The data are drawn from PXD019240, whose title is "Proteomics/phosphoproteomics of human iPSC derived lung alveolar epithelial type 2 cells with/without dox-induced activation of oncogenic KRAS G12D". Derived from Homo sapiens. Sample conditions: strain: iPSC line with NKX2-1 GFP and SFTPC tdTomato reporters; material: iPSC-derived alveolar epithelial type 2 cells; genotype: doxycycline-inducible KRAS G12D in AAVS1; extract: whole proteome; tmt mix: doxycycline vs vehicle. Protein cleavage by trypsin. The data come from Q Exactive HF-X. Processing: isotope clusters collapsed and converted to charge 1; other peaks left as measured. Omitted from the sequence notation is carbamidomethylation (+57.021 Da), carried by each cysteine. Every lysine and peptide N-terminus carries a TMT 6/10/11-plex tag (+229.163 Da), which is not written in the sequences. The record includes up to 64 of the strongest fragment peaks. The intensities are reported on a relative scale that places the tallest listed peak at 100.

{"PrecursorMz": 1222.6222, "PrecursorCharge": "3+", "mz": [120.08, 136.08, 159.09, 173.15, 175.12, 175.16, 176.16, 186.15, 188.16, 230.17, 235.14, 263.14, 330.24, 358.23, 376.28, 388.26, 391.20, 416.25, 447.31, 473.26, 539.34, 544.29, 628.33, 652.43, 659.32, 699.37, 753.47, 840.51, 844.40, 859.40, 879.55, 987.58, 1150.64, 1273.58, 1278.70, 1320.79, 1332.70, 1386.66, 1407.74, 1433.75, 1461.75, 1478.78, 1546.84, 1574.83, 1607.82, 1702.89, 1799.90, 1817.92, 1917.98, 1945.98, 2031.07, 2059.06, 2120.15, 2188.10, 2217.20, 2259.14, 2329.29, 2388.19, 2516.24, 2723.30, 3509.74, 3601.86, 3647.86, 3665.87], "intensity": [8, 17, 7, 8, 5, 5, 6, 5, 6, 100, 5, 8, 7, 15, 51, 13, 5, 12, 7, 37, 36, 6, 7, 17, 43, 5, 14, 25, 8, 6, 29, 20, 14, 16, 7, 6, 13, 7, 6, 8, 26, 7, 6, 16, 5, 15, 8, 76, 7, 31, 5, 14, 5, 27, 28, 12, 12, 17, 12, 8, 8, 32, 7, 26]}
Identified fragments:
- y1, 376.28
- y2, 539.34
- y3, 652.43
- y4, 753.47
- y5, 840.51
- y6, 987.58
- y7, 1150.64
- y8, 1278.70
- y9, 1407.74
- y10, 1478.78
- y11, 1607.82
- b1, 358.23
- b2, 473.26
- b3, 544.29
- b4, 659.32
- b6, 844.40
- b8, 1332.70
- b9, 1461.75
- b10, 1574.83
- b11, 1702.89
- b12, 1817.92
- b13, 1945.98
- b14, 2059.06
- b15, 2188.10
- b16, 2259.14
- b17, 2388.19
- b18, 2516.24
- b12-H2O, 1799.90
- a1, 330.24
- a9, 1433.75
- a10, 1546.84
- a13, 1917.98
- a14, 2031.07
- precursor, 3665.87
- imm(F), 120.08
- imm(Y), 136.08
- cleaved tag, 230.17
Match: QDADGQMKELQDQLEAEQYFSTLYK
How sure: near certain
Runners-up: -
Calculated monoisotopic mass: 3664.8539 Da
Error: -2.5 ppm
Intensity explained: 74%
Cleavages seen: 22 of 24
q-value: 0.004
Protein: Rho-associated protein kinase 2 (ROCK2, O75116)
Position in protein: 853-877
Taxon: Homo sapiens
Order not shown by the fragments: G5-Q6, M7-K8